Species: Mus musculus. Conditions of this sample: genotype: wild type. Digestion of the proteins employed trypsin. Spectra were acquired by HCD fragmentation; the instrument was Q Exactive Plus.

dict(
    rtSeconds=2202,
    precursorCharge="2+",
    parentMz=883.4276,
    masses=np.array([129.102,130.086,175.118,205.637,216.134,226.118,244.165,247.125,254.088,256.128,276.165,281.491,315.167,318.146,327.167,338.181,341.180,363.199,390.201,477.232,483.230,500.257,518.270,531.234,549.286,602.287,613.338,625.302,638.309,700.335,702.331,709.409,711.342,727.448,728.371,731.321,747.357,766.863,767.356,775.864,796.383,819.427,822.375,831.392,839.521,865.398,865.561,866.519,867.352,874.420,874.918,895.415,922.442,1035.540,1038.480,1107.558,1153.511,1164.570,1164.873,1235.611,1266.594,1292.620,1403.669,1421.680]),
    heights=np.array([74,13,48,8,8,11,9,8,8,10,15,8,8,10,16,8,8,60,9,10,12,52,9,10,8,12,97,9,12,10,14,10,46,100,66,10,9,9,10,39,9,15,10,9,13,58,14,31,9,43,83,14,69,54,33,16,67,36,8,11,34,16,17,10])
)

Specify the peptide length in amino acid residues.
Length: 14 residues.

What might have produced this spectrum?
SKEEQELH[+57.0215]DIHSTR, probability 90%

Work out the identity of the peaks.
  613.338 y5
  874.918 precursor-NH3++
  922.442 y7
  1153.511 b9
  728.371 y6
  363.199 y3
  1035.540 y8
  500.257 y4
  175.118 y1
  711.342 y11++
  874.420 precursor-H2O++
  775.864 y12++
  1164.570 y9
  1266.594 b10
  1038.480 b8
  1403.669 b11
  1292.620 y10
  327.167 b3-H2O
  276.165 y2
  702.331 b11++
  602.287 b5
  638.309 y10-NH3++
  483.230 y4-NH3
  1421.680 y11
  767.356 y12-NH3++
  731.321 b6
  518.270 y8++
  831.392 y13-NH3++
  796.383 b13++
  766.863 y12-H2O++
  338.181 int(IHS)
  216.134 b2

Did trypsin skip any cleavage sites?
The number of missed sites is 1: after K2.

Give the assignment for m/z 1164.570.
It is y9 at m/z 1164.570: the last 9 residues (ELHDIHSTR), charge 1+.